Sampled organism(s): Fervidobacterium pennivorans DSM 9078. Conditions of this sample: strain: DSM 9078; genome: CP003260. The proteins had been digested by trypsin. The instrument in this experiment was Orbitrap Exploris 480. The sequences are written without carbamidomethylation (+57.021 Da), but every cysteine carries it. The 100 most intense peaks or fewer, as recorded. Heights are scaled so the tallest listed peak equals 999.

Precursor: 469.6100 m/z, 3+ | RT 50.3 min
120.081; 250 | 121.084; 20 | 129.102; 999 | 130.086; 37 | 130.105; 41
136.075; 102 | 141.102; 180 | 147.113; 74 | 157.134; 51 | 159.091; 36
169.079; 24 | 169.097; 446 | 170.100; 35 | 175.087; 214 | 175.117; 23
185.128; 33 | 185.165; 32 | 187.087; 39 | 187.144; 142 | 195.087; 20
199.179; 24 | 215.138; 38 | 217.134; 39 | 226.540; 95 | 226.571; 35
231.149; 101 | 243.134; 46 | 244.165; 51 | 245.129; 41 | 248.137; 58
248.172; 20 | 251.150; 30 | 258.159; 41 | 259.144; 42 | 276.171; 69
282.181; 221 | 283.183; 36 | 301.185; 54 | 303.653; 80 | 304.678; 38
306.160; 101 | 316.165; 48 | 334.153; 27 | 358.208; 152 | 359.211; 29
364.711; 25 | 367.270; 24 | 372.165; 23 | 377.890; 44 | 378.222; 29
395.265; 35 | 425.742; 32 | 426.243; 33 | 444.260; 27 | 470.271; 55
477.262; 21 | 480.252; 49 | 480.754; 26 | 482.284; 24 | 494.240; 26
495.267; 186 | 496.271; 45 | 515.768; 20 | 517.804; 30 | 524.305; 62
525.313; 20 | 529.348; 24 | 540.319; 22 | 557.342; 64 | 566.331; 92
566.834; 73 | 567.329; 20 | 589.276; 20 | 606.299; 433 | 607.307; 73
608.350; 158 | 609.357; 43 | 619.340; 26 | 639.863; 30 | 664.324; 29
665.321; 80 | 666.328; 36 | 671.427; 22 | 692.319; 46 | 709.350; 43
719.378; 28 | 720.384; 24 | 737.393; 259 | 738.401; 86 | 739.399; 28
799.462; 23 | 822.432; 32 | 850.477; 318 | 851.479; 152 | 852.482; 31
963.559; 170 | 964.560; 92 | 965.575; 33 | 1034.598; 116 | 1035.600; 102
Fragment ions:
m/z 120.081: immonium F
m/z 121.084: immonium F M+1
m/z 129.102: y1-H2O+
m/z 130.086: y1-NH3+
m/z 130.105: y1-H2O+ M+1
m/z 147.113: y1+
m/z 244.165: y2+
m/z 248.137: y5++
m/z 258.159: b2-H2O+
m/z 259.144: b2-NH3+
m/z 276.171: b2+
m/z 282.181: internal-PAI
m/z 283.183: internal-PAI M+1
m/z 301.185: y3+
m/z 304.678: y6++
m/z 316.165: internal-FPA
m/z 358.208: y4+
m/z 359.211: y4+ M+1
m/z 377.890: y11+++
m/z 378.222: y11+++ M+1
m/z 395.265: internal-PAIL
m/z 425.742: y8++
m/z 426.243: y8++ M+1
m/z 444.260: b4+
m/z 482.284: y9++
m/z 495.267: y5+
m/z 496.271: y5+ M+1
m/z 517.804: y10++
m/z 524.305: internal-PAILE
m/z 525.313: internal-PAILE M+1
m/z 529.348: a5+
m/z 540.319: b5-NH3+
m/z 557.342: b5+
m/z 566.331: y11++
m/z 566.834: y11++ M+1
m/z 608.350: y6+
m/z 609.357: y6+ M+1
m/z 639.863: y12++
m/z 719.378: y7-H2O+
m/z 720.384: y7-H2O+ M+1
m/z 737.393: y7+
m/z 738.401: y7+ M+1
m/z 739.399: y7+ M+2
m/z 799.462: b7+
m/z 850.477: y8+
m/z 851.479: y8+ M+1
m/z 852.482: y8+ M+2
m/z 963.559: y9+
m/z 964.560: y9+ M+1
m/z 1034.598: y10+
m/z 1035.600: y10+ M+1
Putative IDs:
#1 KFPAILEIHGGPK (0.99)
Formula: C67H107N17O16; Error: +0.0 ppm; Share of listed intensity explained: 60%; Cleavages seen: 12 of 12; From protein: Dipeptidyl aminopeptidase/acylaminoacyl peptidase (Ferpe_1527, H9UDK2); Position in protein: 437-449; Taxon: Fervidobacterium pennivorans; Precursor neutral mass: 1405.808 Da; Order not fixed by the main ion series: none